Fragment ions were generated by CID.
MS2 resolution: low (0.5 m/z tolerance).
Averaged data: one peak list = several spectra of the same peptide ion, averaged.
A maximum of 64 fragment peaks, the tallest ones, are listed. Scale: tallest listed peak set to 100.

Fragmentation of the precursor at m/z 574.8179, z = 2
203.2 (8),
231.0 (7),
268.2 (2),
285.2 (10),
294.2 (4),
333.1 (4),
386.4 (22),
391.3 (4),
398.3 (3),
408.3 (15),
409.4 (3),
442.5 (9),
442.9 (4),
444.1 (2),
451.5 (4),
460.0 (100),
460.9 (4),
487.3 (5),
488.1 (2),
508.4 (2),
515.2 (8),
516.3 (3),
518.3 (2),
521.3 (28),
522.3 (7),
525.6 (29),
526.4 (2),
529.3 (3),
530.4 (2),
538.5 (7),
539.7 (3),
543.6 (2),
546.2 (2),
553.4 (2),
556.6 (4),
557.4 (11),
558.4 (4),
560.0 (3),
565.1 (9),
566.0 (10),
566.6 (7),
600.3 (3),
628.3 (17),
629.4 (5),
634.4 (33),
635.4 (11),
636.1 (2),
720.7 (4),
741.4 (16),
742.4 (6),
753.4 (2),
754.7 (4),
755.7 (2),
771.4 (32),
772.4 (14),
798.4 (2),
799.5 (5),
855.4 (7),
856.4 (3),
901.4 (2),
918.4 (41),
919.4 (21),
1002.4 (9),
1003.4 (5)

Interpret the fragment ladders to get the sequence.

A neutral mass of 1147.621 Da follows from the precursor at m/z 574.8179 with charge 2+.

Beginning at water plus a proton (19.018), read the y ions from the C-terminus:
y2 294.2: +275.2 = a gap that may be F + K/Q, or K/Q + M(+15.99) (this step gives no order)
y3 408.3: +114.1 = N
y4 521.3: +113.0 = L/I
y5 634.4: +113.1 = L/I
y6 771.4: +137.0 = H
y7 918.4: +147.0 = F
The whole peptide (MH+) lies 230.2 above the last y ion, matching a gap that may be D + D, or E + T, or M + V (this step gives no order)

The b-ion series, read from the N-terminus, with a start of 1.007 (one proton):
b2 231.0: +230.0 = a gap that may be D + D, or E + T, or M + V (this step gives no order)
b4 515.2: +284.2 = a gap that may be F + H, or H + M(+15.99), or K/Q + R (this step gives no order)
b5 628.3: +113.1 = L/I
b6 741.4: +113.1 = L/I
b7 855.4: +114.0 = N
b8 1002.4: +147.0 = F
MH+ - H2O - last b ion: 128.2 = K/Q

Combined: <gap 230.0>FHLLNF(K/Q). These steps give only the mass of each gap. Read L as L or I.

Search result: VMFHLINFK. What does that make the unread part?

Gap 230.0 -> VM (230.109)
Peptide mass: 1147.621 Da (calculated).

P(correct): 0.99
Interpreted peaks:
m/z 231.0: b2
m/z 294.2: y2
m/z 386.4: y6^2
m/z 408.3: y3
m/z 409.4: y3 isotope
m/z 460.0: y7^2
m/z 515.2: b4
m/z 516.3: b4 isotope
m/z 521.3: y4
m/z 522.3: y4 isotope
m/z 525.6: y8^2
m/z 566.0: prec-H2O^2
m/z 600.3: a5
m/z 628.3: b5
m/z 629.4: b5 isotope
m/z 634.4: y5
m/z 635.4: y5 isotope
m/z 741.4: b6
m/z 742.4: b6 isotope
m/z 753.4: y6-H2O
m/z 771.4: y6
m/z 772.4: y6 isotope
m/z 855.4: b7
m/z 856.4: b7 isotope
m/z 918.4: y7
m/z 919.4: y7 isotope
m/z 1002.4: b8
m/z 1003.4: b8 isotope